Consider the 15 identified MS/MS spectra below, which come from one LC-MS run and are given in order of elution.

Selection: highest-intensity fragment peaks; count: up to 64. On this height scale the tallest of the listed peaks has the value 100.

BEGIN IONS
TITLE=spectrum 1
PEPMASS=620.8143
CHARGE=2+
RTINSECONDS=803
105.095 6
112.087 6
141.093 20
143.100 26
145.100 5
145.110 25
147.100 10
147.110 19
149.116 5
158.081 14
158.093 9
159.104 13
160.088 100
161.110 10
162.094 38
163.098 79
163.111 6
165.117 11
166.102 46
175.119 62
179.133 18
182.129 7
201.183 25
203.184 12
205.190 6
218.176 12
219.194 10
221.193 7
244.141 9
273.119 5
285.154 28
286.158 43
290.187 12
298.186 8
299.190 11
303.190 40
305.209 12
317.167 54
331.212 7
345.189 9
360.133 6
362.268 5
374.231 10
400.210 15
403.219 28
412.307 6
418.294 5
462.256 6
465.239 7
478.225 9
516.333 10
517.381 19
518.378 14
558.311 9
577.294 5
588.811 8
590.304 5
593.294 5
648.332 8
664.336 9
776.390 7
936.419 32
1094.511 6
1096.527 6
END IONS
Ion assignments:
  175.119 y(1) +R
  478.225 y(4) +TSD
  577.294 y(5) +V
  648.332 y(6) +A
  776.390 y(7) +Q
  465.239 b(1) +(+304.21)-C(+57.02)
  593.294 b(2) +Q
  664.336 b(3) +A
  158.093 y(1)-NH3
  273.119 y(2)-NH3
  112.087 Imm-R-NH3
Sequence: (+304.21)-C(+57.02)QAVTSDR [90%]
Elemental formula: C42[13C]7H85N16[15N]O18S; Precursor error: -3.5 ppm; Matched intensity: 12%; Species: Microcystis aeruginosa; Measured neutral mass: 1239.614 Da

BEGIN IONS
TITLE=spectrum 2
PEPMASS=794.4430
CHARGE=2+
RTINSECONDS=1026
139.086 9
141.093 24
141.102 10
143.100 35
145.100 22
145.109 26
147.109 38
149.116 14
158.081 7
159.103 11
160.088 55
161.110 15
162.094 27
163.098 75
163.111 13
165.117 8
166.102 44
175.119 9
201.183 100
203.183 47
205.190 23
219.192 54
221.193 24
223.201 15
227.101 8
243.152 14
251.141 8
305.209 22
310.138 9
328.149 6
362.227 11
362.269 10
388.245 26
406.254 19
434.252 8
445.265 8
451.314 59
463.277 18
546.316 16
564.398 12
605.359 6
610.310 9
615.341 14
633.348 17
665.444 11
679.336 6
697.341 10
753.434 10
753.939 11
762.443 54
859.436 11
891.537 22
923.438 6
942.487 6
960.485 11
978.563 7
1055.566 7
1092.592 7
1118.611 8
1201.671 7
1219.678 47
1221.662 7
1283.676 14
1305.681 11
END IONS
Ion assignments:
  451.314 y(1) +K(+304.21)
  564.398 y(2) +L
  665.444 y(3) +T
  891.537 y(5) +PE
  978.563 y(6) +S
  406.254 b(1) +(+304.21)-T
  463.277 b(2) +G
  610.310 b(3) +M(+15.99)
  697.341 b(4) +S
  923.438 b(6) +PE
  445.265 b(2)-H2O
  546.316 b(3)-CH4SO
  633.348 b(4)-CH4SO
  679.336 b(4)-H2O
  859.436 b(6)-CH4SO
  960.485 b(7)-CH4SO
  762.443 precursor-CH4SO²⁺
  305.209 tag ion
Sequence: (+304.21)-TGM(+15.99)SPETLK(+304.21) [90%]
Elemental formula: C54[13C]14H118N16[15N]2O22S; Precursor error: -5.3 ppm; Matched intensity: 25%; Species: Microcystis aeruginosa; Measured neutral mass: 1586.871 Da

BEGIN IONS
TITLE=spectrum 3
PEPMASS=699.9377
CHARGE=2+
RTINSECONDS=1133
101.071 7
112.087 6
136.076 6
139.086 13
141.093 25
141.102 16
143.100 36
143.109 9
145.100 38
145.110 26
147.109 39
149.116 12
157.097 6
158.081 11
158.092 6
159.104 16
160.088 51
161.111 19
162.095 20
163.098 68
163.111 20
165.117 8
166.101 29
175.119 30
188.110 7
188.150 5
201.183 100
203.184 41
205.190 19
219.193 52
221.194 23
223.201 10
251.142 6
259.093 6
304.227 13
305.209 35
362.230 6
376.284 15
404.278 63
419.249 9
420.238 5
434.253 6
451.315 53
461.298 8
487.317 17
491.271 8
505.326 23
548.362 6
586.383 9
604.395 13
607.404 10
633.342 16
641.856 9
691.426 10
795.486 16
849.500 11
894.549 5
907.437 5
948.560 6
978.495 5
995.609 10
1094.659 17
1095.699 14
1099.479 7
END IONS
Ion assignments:
  451.315 y(1) +K(+304.21)
  607.404 y(3) +GV
  795.486 y(5) +ST
  894.549 y(6) +V
  995.609 y(7) +T
  404.278 b(1) +(+304.21)-V
  505.326 b(2) +T
  604.395 b(3) +V
  691.426 b(4) +S
  849.500 b(6) +TG
  948.560 b(7) +V
  487.317 b(2)-H2O
  586.383 b(3)-H2O
  376.284 a(1)
  305.209 tag ion
Sequence: (+304.21)-VTVSTGVK(+304.21) [99%]
Elemental formula: C48[13C]14H111N15[15N]2O18; Precursor error: -6.8 ppm; Matched intensity: 24%; Species: Microcystis aeruginosa; Measured neutral mass: 1397.861 Da

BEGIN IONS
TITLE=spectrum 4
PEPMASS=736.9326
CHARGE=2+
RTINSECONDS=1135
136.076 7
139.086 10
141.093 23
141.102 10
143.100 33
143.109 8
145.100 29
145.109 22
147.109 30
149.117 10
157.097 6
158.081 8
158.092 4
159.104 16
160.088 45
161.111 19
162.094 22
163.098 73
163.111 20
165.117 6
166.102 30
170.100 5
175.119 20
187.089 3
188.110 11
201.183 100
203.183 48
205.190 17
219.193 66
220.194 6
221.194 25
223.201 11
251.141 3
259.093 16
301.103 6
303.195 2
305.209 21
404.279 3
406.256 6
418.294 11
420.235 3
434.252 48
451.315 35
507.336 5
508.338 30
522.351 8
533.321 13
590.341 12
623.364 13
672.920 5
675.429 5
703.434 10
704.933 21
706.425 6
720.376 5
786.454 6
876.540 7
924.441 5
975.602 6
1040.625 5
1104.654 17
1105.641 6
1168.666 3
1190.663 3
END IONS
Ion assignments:
  451.315 y(1) +K(+304.21)
  522.351 y(2) +A
  434.252 b(1) +(+304.21)-E
  533.321 b(2) +V
  590.341 b(3) +G
  876.540 y(6)-CH4SO
  975.602 y(7)-CH4SO
  406.256 a(1)
  704.933 precursor-CH4SO²⁺
  305.209 tag ion
Sequence: (+304.21)-EVGLM(+15.99)TAK(+304.21) [90%]
Elemental formula: C50[13C]14H113N15[15N]2O19S; Precursor error: -1.6 ppm; Matched intensity: 16%; Species: Microcystis aeruginosa; Measured neutral mass: 1471.851 Da

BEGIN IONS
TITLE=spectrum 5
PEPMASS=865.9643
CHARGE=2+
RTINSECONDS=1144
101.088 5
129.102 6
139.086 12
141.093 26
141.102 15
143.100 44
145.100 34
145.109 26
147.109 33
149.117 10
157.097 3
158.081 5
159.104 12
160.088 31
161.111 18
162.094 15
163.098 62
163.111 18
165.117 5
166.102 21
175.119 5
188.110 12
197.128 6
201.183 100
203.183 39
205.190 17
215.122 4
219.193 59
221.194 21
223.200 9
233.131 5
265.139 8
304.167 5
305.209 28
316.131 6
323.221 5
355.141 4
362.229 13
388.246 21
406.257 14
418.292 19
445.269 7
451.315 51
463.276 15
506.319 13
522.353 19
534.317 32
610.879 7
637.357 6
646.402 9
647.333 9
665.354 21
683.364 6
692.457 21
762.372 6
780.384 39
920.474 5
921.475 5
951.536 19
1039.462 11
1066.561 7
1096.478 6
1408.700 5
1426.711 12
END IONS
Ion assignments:
  451.315 y(1) +K(+304.21)
  522.353 y(2) +A
  692.457 y(4) +GI
  951.536 y(7) +SGD
  1066.561 y(8) +D
  406.257 b(1) +(+304.21)-T
  463.276 b(2) +G
  534.317 b(3) +A
  665.354 b(4) +M
  780.384 b(5) +D
  1039.462 b(8) +SGD
  1096.478 b(9) +G
  445.269 b(2)-H2O
  762.372 b(5)-H2O
  506.319 a(3)
  637.357 a(4)
  305.209 tag ion
Sequence: (+304.21)-TGAMDSGDGIAK(+304.21) [99%]
Elemental formula: C58[13C]14H123N19[15N]2O25S; Precursor error: +0.6 ppm; Matched intensity: 28%; Species: Microcystis aeruginosa; Measured neutral mass: 1729.914 Da

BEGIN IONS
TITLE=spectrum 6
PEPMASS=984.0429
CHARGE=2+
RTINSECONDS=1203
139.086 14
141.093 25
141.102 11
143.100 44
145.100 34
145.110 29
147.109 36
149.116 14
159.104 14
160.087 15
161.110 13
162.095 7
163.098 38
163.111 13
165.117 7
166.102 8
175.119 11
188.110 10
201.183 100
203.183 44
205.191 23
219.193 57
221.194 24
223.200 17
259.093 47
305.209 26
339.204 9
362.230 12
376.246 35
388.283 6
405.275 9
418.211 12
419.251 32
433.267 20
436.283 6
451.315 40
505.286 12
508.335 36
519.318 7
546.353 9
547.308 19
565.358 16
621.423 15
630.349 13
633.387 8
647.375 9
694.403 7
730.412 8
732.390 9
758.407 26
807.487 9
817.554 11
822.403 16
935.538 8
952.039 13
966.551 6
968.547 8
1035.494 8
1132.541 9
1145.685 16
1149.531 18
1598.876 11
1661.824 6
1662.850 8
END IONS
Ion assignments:
  451.315 y(1) +K(+304.21)
  565.358 y(2) +N
  694.403 y(3) +E
  807.487 y(4) +L
  935.538 y(5) +Q
  1145.685 y(7) +PI
  419.251 b(1) +(+304.21)-N
  547.308 b(2) +Q
  822.403 b(4) +M(+15.99)Q
  630.349 b(3)-CH4SO
  758.407 b(4)-CH4SO
  968.547 b(6)-CH4SO
  519.318 a(2)
  952.039 precursor-CH4SO²⁺
  305.209 tag ion
Sequence: (+304.21)-NQM(+15.99)QPIQLENK(+304.21) [90%]
Elemental formula: C70[13C]14H143N23[15N]2O26S; Precursor error: -2.8 ppm; Matched intensity: 21%; Species: Microcystis aeruginosa; Measured neutral mass: 1966.071 Da

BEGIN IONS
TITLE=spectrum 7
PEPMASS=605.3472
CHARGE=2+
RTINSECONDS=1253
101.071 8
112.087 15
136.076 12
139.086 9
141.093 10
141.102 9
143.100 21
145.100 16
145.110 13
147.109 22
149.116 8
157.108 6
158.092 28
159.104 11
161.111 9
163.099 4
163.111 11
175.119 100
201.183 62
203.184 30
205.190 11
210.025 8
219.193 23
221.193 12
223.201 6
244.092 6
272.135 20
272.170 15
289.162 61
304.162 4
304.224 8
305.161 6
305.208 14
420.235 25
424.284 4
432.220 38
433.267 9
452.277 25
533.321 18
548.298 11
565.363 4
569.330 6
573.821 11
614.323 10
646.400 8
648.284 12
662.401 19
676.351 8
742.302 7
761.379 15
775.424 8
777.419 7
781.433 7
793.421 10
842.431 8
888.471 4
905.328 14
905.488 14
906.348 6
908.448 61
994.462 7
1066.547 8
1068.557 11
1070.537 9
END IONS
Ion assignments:
  175.119 y(1) +R
  662.401 y(5)
  777.419 y(6) +D
  433.267 b(1) +(+304.21)-Q
  548.298 b(2) +D
  676.351 b(3) +Q
  775.424 b(4) +V
  157.108 y(1)-H2O
  158.092 y(1)-NH3
  305.161 y(2)-NH3
  101.071 Imm-Q
  112.087 Imm-R-NH3
Sequence: (+304.21)-QDQVIFR [95%]
Elemental formula: C47[13C]7H88N15[15N]O15; Precursor error: -1.8 ppm; Matched intensity: 22%; Species: Microcystis aeruginosa; Measured neutral mass: 1208.680 Da

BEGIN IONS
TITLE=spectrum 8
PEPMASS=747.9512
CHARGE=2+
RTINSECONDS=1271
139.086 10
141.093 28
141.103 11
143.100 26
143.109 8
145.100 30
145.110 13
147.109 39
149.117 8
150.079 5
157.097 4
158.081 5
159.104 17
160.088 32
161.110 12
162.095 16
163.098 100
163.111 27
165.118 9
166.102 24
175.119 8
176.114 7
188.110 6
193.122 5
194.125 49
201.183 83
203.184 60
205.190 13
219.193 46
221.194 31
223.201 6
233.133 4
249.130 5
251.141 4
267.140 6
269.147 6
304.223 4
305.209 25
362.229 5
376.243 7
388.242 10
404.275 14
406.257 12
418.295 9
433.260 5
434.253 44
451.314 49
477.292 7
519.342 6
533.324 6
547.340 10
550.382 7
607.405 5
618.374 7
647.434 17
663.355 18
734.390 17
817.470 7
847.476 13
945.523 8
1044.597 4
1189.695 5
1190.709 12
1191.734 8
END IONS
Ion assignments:
  451.314 y(1) +K(+304.21)
  550.382 y(2) +V
  607.405 y(3) +G
  434.253 b(1) +(+304.21)-E
  547.340 b(2) +I
  618.374 b(3) +A
  817.470 b(5) +QA
  945.523 b(7) +AG
  1044.597 b(8) +V
  406.257 a(1)
  519.342 a(2)
  305.209 tag ion
Sequence: (+304.21)-EIAQAAGVK(+304.21) [90%]
Elemental formula: C52[13C]14H115N17[15N]2O19; Precursor error: -9.9 ppm; Matched intensity: 17%; Measured neutral mass: 1493.888 Da

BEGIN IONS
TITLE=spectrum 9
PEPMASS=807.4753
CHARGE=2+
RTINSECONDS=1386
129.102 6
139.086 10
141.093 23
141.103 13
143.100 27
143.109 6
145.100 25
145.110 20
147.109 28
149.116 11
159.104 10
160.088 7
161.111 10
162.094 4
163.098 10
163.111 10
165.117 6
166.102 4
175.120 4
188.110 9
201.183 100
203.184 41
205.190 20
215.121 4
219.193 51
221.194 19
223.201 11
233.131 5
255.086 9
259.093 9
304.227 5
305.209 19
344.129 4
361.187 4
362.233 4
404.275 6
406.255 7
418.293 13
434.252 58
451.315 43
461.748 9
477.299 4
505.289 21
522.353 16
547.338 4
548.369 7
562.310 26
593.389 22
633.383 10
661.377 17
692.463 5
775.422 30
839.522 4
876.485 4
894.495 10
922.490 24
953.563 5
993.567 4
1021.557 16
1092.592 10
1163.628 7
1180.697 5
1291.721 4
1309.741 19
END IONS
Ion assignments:
  451.315 y(1) +K(+304.21)
  522.353 y(2) +A
  593.389 y(3) +A
  692.463 y(4) +V
  839.522 y(5) +F
  953.563 y(6) +N
  1180.697 y(9) +AGV
  434.252 b(1) +(+304.21)-E
  505.289 b(2) +A
  562.310 b(3) +G
  661.377 b(4) +V
  775.422 b(5) +N
  922.490 b(6) +F
  1021.557 b(7) +V
  1092.592 b(8) +A
  1163.628 b(9) +A
  406.255 a(1)
  477.299 a(2)
  633.383 a(4)
  894.495 a(6)
  993.567 a(7)
  361.187 internal-VNF
  305.209 tag ion
Sequence: (+304.21)-EAGVNFVAAK(+304.21) [99%]
Elemental formula: C59[13C]14H120N18[15N]2O20; Precursor error: -2.3 ppm; Matched intensity: 39%; Species: Microcystis aeruginosa; Measured neutral mass: 1612.936 Da

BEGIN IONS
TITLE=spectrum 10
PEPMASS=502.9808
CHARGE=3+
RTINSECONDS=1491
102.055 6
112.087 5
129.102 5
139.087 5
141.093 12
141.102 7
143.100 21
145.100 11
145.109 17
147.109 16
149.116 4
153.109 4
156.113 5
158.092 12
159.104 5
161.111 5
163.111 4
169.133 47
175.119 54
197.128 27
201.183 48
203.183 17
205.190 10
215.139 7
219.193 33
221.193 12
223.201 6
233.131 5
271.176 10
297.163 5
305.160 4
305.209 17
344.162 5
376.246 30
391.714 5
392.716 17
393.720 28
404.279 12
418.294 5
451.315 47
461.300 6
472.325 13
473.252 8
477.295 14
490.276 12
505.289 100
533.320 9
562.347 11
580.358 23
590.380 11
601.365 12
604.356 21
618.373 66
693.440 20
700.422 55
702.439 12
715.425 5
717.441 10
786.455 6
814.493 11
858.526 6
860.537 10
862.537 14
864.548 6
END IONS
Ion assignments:
  451.315 y(1) +K(+304.21)
  580.358 y(2) +E
  693.440 y(3) +I
  376.246 b(1) +(+304.21)-A
  505.289 b(2) +E
  618.373 b(3) +I
  715.425 b(4) +P
  814.493 b(5) +V
  562.347 y(2)-H2O
  477.295 a(2)
  590.380 a(3)
  102.055 Imm-E
  305.209 tag ion
Sequence: (+304.21)-AEIPVIEK(+304.21) [99%]
Elemental formula: C55[13C]14H119N15[15N]2O19; Precursor error: -4.8 ppm; Matched intensity: 34%; Species: Microcystis aeruginosa; Measured neutral mass: 1505.921 Da

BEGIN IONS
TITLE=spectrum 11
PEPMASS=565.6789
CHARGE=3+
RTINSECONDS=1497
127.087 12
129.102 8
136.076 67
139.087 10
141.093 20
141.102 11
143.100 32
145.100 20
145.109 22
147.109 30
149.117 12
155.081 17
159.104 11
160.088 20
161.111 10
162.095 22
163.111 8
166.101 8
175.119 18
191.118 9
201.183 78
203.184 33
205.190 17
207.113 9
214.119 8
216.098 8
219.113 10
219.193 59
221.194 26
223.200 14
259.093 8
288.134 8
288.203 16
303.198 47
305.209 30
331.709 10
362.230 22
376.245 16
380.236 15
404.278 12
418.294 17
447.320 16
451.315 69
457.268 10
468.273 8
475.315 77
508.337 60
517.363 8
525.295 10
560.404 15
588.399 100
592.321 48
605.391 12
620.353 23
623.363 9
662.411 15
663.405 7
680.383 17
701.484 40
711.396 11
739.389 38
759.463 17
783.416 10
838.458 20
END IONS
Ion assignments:
  451.315 y(1) +K(+304.21)
  508.337 y(2) +G
  623.363 y(3) +D
  680.383 y(4) +G
  362.230 b(1) +(+304.21)-G
  475.315 b(2) +L
  588.399 b(3) +I
  701.484 b(4) +I
  447.320 a(2)
  560.404 a(3)
  305.209 tag ion
Sequence: (+304.21)-GLIIVNTGDGK(+304.21) [99%]
Elemental formula: C61[13C]14H131N19[15N]2O22; Precursor error: -2.3 ppm; Matched intensity: 31%; Species: Microcystis aeruginosa; Measured neutral mass: 1694.015 Da

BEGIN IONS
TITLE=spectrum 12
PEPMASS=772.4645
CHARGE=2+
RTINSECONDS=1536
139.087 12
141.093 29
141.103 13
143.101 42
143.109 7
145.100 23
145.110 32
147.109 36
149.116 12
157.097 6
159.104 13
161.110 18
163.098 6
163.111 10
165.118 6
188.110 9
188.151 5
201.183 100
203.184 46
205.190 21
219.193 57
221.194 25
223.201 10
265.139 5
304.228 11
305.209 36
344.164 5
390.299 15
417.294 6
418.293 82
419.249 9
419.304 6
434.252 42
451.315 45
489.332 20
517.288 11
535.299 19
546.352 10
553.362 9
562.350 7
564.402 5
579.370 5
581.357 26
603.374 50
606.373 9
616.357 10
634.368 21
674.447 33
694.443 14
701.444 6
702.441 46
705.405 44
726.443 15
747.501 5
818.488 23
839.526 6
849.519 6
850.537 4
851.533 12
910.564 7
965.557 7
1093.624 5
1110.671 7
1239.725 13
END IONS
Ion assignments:
  451.315 y(1) +K(+304.21)
  579.370 y(2) +Q
  726.443 y(3) +F
  839.526 y(4) +I
  910.564 y(5) +A
  1110.671 y(7) +TV
  434.252 b(1) +(+304.21)-E
  535.299 b(2) +T
  634.368 b(3) +V
  705.405 b(4) +A
  818.488 b(5) +I
  965.557 b(6) +F
  1093.624 b(7) +Q
  562.350 y(2)-NH3
  517.288 b(2)-H2O
  616.357 b(3)-H2O
  606.373 a(3)
  305.209 tag ion
Sequence: (+304.21)-ETVAIFQK(+304.21) [99%]
Elemental formula: C57[13C]14H118N16[15N]2O19; Precursor error: -5.6 ppm; Matched intensity: 25%; Species: Microcystis aeruginosa; Measured neutral mass: 1542.914 Da

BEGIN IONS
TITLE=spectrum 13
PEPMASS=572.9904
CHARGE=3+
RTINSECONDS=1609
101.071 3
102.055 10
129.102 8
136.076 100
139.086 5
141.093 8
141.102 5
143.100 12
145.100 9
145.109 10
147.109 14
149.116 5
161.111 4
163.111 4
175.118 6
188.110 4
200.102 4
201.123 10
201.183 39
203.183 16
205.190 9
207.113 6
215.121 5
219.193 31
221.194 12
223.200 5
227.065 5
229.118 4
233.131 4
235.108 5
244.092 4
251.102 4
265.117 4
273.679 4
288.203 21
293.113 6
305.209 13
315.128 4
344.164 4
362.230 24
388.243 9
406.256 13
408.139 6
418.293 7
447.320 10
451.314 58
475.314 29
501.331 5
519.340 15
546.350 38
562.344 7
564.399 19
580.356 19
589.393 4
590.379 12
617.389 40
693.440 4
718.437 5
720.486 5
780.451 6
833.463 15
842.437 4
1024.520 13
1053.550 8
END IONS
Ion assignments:
  451.314 y(1) +K(+304.21)
  580.356 y(2) +E
  693.440 y(3) +L
  362.230 b(1) +(+304.21)-G
  475.314 b(2) +I
  546.350 b(3) +A
  617.389 b(4) +A
  780.451 b(5) +Y
  1024.520 b(7) +ED
  562.344 y(2)-H2O
  447.320 a(2)
  589.393 a(4)
  201.123 internal-DL-CO
  207.113 internal-AY-CO
  229.118 internal-DL
  235.108 internal-AY
  265.117 internal-YE-CO
  293.113 internal-YE
  408.139 internal-YED
  102.055 Imm-E
  136.076 Imm-Y
  305.209 tag ion
Sequence: (+304.21)-GIAAYEDLEK(+304.21) [99%]
Elemental formula: C63[13C]14H125N17[15N]2O24; Precursor error: -3.6 ppm; Matched intensity: 52%; Species: Microcystis aeruginosa; Measured neutral mass: 1715.949 Da

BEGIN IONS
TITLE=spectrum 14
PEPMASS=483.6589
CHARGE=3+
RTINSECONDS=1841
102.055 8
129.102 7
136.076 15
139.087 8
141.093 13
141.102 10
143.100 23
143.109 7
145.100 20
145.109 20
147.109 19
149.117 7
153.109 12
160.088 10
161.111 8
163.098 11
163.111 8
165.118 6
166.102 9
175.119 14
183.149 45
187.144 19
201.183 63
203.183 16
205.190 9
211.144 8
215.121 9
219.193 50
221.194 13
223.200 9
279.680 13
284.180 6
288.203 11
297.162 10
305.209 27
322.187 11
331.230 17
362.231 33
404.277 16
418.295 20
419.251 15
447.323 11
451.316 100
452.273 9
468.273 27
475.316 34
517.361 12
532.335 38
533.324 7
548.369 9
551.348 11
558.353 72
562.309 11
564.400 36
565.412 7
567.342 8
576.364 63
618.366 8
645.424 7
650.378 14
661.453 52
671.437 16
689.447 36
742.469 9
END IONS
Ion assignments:
  451.316 y(1) +K(+304.21)
  564.400 y(2) +L
  661.453 y(3) +P
  331.230 y(3)²⁺
  362.231 b(1) +(+304.21)-G
  475.316 b(2) +L
  576.364 b(3) +T
  689.447 b(4) +L
  558.353 b(3)-H2O
  671.437 b(4)-H2O
  447.323 a(2)
  548.369 a(3)
  305.209 tag ion
Sequence: (+304.21)-GLTLVPLK(+304.21) [99%]
Elemental formula: C54[13C]14H121N15[15N]2O16; Precursor error: -2.7 ppm; Matched intensity: 40%; Species: Microcystis aeruginosa; Measured neutral mass: 1447.955 Da

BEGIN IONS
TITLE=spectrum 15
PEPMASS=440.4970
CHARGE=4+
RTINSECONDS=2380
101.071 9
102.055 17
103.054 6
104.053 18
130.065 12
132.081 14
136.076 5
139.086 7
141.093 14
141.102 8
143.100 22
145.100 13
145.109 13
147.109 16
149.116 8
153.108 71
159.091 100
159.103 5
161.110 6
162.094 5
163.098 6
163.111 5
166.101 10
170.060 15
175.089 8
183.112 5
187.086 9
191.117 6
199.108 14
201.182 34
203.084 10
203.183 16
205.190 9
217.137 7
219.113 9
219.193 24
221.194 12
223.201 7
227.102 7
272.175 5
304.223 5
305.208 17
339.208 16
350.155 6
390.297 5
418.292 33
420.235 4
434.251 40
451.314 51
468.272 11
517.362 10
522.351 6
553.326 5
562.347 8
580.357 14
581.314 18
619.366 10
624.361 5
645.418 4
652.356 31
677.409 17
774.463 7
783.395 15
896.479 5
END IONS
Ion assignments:
  451.314 y(1) +K(+304.21)
  580.357 y(2) +E
  677.409 y(3) +P
  339.208 y(3)²⁺
  434.251 b(1) +(+304.21)-E
  581.314 b(2) +F
  652.356 b(3) +A
  783.395 b(4) +M
  896.479 b(5) +L
  562.347 y(2)-H2O
  553.326 a(2)
  624.361 a(3)
  102.055 Imm-E
  104.053 Imm-M
  159.091 Imm-W
  305.208 tag ion
Sequence: (+304.21)-EFAMLWPEK(+304.21) [99%]
Elemental formula: C69[13C]14H127N17[15N]2O20S; Precursor error: -2.7 ppm; Matched intensity: 41%; Species: Microcystis aeruginosa; Measured neutral mass: 1757.959 Da

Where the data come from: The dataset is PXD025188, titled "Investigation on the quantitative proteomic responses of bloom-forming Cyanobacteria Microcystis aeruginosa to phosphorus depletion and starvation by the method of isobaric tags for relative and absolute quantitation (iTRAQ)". The origin of the sample is Microcystis aeruginosa. Conditions of this sample: strain: FACHB-905; material: cells; medium: BG-11 with varied phosphorus; time: 7 days; mixed conditions: phosphorus 5.4 mg/L (2 replicates), 0.054 mg/L (3 replicates), 0 mg/L (3 replicates); fraction: SCX fraction 6. Digested with trypsin. Run on Q Exactive HF, fragmented with HCD.